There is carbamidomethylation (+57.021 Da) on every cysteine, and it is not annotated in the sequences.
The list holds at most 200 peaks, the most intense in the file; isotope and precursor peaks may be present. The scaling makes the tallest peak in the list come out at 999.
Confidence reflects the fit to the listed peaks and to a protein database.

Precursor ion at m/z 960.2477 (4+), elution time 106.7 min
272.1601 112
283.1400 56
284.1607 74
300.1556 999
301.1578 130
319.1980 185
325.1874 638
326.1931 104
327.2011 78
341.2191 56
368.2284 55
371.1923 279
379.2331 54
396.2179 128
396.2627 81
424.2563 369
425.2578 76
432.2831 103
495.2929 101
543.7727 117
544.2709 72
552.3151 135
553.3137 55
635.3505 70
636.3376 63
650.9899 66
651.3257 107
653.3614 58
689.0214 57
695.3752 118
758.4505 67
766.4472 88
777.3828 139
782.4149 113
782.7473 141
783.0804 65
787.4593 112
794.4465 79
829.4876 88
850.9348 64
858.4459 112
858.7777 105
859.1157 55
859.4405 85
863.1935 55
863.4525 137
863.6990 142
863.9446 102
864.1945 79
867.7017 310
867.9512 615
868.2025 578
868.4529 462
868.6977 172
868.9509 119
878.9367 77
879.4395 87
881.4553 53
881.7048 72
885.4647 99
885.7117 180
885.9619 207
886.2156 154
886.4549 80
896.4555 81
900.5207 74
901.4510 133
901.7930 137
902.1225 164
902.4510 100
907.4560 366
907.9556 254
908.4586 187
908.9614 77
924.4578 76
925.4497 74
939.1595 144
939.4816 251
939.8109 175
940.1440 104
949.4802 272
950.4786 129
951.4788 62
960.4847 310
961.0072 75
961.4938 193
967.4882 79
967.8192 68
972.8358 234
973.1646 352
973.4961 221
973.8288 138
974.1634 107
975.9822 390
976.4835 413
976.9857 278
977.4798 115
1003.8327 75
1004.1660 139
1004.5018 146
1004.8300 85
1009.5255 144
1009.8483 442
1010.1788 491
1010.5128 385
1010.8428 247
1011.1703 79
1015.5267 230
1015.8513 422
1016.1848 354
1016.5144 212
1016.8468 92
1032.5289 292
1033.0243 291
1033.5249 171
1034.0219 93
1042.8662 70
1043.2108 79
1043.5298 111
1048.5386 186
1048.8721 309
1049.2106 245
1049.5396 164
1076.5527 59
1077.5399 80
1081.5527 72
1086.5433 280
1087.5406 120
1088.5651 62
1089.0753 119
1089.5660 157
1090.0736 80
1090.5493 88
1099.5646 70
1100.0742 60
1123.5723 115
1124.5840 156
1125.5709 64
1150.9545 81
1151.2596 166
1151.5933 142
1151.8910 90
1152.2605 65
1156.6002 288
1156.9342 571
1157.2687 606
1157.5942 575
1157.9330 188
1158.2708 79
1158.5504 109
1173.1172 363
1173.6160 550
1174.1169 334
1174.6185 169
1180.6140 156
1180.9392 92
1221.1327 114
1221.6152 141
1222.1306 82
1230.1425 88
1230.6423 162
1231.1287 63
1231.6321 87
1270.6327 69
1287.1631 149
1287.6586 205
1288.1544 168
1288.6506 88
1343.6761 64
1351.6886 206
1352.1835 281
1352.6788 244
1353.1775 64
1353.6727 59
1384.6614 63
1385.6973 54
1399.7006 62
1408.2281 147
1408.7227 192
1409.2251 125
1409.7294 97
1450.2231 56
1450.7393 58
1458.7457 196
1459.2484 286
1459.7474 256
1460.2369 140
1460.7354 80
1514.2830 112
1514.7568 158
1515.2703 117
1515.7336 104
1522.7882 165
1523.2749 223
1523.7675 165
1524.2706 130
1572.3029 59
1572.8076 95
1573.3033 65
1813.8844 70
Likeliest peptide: DAIAPNLVQTLENNPAIIHGGPFANIAHGCNSVIATK (very high)
PTMs: only the fixed ones
Monoisotopic mass: 3836.9632 Da
Precursor mass error: -0.4 ppm
Explained intensity: 61%
Cleavages seen: 21 of 36
Order taken from the database: D1-I3, P5-L7, G21-N25, I26-A27, G29-V33, A35-K37
Assigned peaks:
m/z 272.1601: a3
m/z 283.1400: internal APN
m/z 300.1556: b3
m/z 301.1578: b3 isotope
m/z 319.1980: y3
m/z 325.1874: internal PNL
m/z 326.1931: internal PNL isotope
m/z 327.2011: internal NLV
m/z 341.2191: internal LVQ
m/z 371.1923: b4
m/z 424.2563: internal PNLV
m/z 425.2578: internal PNLV isotope
m/z 432.2831: y4
m/z 543.7727: y10++
m/z 544.2709: y10++ isotope
m/z 552.3151: internal PNLVQ
m/z 553.3137: internal PNLVQ isotope
m/z 650.9899: y19+++
m/z 651.3257: y19+++ isotope
m/z 653.3614: internal PNLVQT
m/z 695.3752: b7
m/z 766.4472: a8
m/z 782.4149: y23+++
m/z 782.7473: y23+++ isotope
m/z 783.0804: y23+++ 2nd isotope
m/z 794.4465: b8
m/z 858.4459: y25+++
m/z 858.7777: y25+++ isotope
m/z 859.1157: y25+++ 2nd isotope
m/z 878.9367: y17++
m/z 879.4395: y17++ isotope
m/z 885.4647: y34++++
m/z 885.7117: y34++++ isotope
m/z 885.9619: y34++++ 2nd isotope
m/z 886.2156: y34++++ 3rd isotope
m/z 901.4510: y26+++
m/z 901.7930: y26+++ isotope
m/z 902.1225: y26+++ 2nd isotope
m/z 902.4510: y26+++ 3rd isotope
m/z 907.4560: y18++
m/z 907.9556: y18++ isotope
m/z 908.4586: y18++ 2nd isotope
m/z 908.9614: y18++ 3rd isotope
m/z 939.1595: y27+++
m/z 949.4802: y9
m/z 950.4786: y9 isotope
m/z 951.4788: y9 2nd isotope
m/z 967.4882: y19-NH3++
m/z 972.8358: y28+++
m/z 973.1646: y28+++ isotope
m/z 973.4961: y28+++ 2nd isotope
m/z 973.8288: y28+++ 3rd isotope
m/z 975.9822: y19++
m/z 976.4835: y19++ isotope
m/z 976.9857: y19++ 2nd isotope
m/z 977.4798: y19++ 3rd isotope
m/z 1015.5267: y29+++
m/z 1032.5289: y20++
m/z 1033.0243: y20++ isotope
m/z 1033.5249: y20++ 2nd isotope
m/z 1034.0219: y20++ 3rd isotope
m/z 1048.5386: y30+++
m/z 1048.8721: y30+++ isotope
m/z 1049.2106: y30+++ 2nd isotope
m/z 1049.5396: y30+++ 3rd isotope
m/z 1086.5433: y10
m/z 1087.5406: y10 isotope
m/z 1089.0753: y21++
m/z 1124.5840: y22++
m/z 1156.6002: y33+++
m/z 1156.9342: y33+++ isotope
m/z 1157.2687: y33+++ 2nd isotope
m/z 1157.5942: y33+++ 3rd isotope
m/z 1173.1172: y23++
m/z 1173.6160: y23++ isotope
m/z 1174.1169: y23++ 2nd isotope
m/z 1174.6185: y23++ 3rd isotope
m/z 1221.1327: y24-H2O++
m/z 1221.6152: y24-NH3++
m/z 1230.1425: y24++
m/z 1230.6423: y24++ isotope
m/z 1270.6327: y12
m/z 1287.1631: y25++
m/z 1287.6586: y25++ isotope
m/z 1288.1544: y25++ 2nd isotope
m/z 1288.6506: y25++ 3rd isotope
m/z 1351.6886: y26++
m/z 1352.1835: y26++ isotope
m/z 1352.6788: y26++ 2nd isotope
m/z 1353.1775: y26++ 3rd isotope
m/z 1399.7006: y27-NH3++
m/z 1408.2281: y27++
m/z 1408.7227: y27++ isotope
m/z 1409.2251: y27++ 2nd isotope
m/z 1409.7294: y27++ 3rd isotope
m/z 1450.2231: y28-NH3++
m/z 1458.7457: y28++
m/z 1459.2484: y28++ isotope
m/z 1459.7474: y28++ 2nd isotope
m/z 1460.2369: y28++ 3rd isotope
m/z 1514.2830: y29-NH3++
m/z 1522.7882: y29++
m/z 1572.3029: y30++
m/z 1572.8076: y30++ isotope
m/z 1573.3033: y30++ 2nd isotope
m/z 1813.8844: y18

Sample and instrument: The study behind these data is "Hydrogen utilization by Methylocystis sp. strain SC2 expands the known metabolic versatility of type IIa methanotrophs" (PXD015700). Taxonomy: Methylocystis hydrogenophila. Conditions of this sample: strain: SC2; material: cells. Digest: trypsin. What were the spectra measured on? Q Exactive.